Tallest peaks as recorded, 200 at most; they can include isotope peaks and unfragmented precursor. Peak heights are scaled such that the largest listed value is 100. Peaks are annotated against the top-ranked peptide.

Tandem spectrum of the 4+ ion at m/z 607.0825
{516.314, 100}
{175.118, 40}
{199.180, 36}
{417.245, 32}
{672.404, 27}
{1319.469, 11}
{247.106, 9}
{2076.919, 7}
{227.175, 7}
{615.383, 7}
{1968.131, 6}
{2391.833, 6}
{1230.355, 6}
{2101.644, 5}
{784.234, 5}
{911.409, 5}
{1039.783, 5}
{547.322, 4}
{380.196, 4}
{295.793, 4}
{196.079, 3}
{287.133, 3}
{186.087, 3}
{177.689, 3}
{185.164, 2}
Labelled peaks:
175.118  y1+
417.245  y3+
516.314  y4+
615.383  y5+
672.404  y6+
227.175  b2+
287.133  y2-NH3+
199.180  a2+
186.087  GQ internal
Proposed sequence: LLQYADALEHLLSTGQGVVLER (fairly high)
Modifications: none
Chemical formula: C108H177N29O34
Monoisotopic mass: 2424.3013 Da
Cleavages seen: 6 of 21
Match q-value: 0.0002
Protein match: NADH dehydrogenase [ubiquinone] 1 alpha subcomplex subunit 10, mitochondrial (Ndufa10, Q99LC3)
Residues: 140-161
Observed mass: 2424.301 Da

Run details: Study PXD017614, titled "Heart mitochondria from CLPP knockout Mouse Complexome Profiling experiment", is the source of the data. This one is from Mus musculus. Sample conditions: material: heart mitochondria; extract: digitonin, BN-PAGE gel slices. The protease here was trypsin. Instrument | Q Exactive. These are deconvoluted peaks, so an ion of higher charge, the precursor included, can appear at its 1+ m/z.